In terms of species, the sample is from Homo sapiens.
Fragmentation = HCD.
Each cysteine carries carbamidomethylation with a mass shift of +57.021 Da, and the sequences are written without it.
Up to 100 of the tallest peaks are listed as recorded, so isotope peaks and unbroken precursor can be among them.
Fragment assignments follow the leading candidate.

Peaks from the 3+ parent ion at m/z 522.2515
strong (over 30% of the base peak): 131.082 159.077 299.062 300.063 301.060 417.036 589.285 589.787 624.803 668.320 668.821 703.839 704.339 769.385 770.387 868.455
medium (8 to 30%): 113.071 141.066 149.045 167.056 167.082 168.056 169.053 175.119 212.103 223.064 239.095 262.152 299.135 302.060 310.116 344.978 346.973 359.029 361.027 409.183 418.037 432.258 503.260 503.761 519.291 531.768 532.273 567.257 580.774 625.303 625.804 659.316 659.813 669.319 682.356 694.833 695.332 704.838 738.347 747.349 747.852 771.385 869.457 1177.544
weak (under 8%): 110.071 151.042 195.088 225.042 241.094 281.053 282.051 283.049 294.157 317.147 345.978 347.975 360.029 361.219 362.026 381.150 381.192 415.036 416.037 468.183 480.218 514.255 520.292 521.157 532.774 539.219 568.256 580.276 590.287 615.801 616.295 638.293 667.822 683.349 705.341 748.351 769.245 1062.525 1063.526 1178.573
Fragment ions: 110.07 is imm(H), 131.08 is a2+, 141.07 is b2-H2O+, 159.08 is b2+, 175.12 is y1+, 195.09 is int(GH), 212.10 is b3-H2O+, 262.15 is y2+, 294.16 is int(GHV), 299.14 is b4-H2O+, 310.12 is int(N[Deamidated]GH), 317.15 is b4+, 361.22 is y3+, 381.15 is int(AN[Deamidated]GH), 381.19 is int(GHVS), 409.18 is int(N[Deamidated]GHV), 432.26 is y4+, 503.26 is y9++, 503.76 is y9++ isotope, 519.29 is y5+, 520.29 is y5+ isotope, 531.77 is y10++, 532.27 is y10++ isotope, 532.77 is y10++ 2nd isotope, 567.26 is b12++, 580.28 is y11-H2O++, 580.77 is y11-NH3++, 589.29 is y11++, 589.79 is y11++ isotope, 590.29 is y11++ 2nd isotope, 615.80 is y12-H2O++, 616.30 is y12-NH3++, 624.80 is y12++, 625.30 is y12++ isotope, 625.80 is y12++ 2nd isotope, 659.32 is y13-H2O++, 659.81 is y13-H2O++ isotope, 668.32 is y13++, 668.82 is y13++ isotope, 669.32 is y13++ 2nd isotope, 682.36 is y6+, 694.83 is y14-H2O++, 695.33 is y14-H2O++ isotope, 703.84 is y14++, 704.34 is y14++ isotope, 704.84 is y14++ 2nd isotope, 705.34 is y14++ 3rd isotope, 738.35 is y15-H2O++, 747.35 is y15++, 747.85 is y15++ isotope, 748.35 is y15++ 2nd isotope, 769.39 is y7+, 770.39 is y7+ isotope, 771.39 is y7+ 2nd isotope, 868.46 is y8+, 869.46 is y8+ isotope, 1062.53 is y10+, 1063.53 is y10+ isotope
Peptide candidates: {"ASASAN[Deamidated]GHVSYSAVSR": "99%"}
Modifications: deamidation on N6
Elemental formula: C64H101N21O25
Calculated mass: 1563.7277 Da
Error: +3.1 ppm
Bonds covered: 15 of 15
From protein: Poliovirus receptor (PVR, P15151)
Residues: 388-403
Protein's organism: Homo sapiens
Measured neutral mass: 1563.733 Da
Residues whose order the peaks leave open: none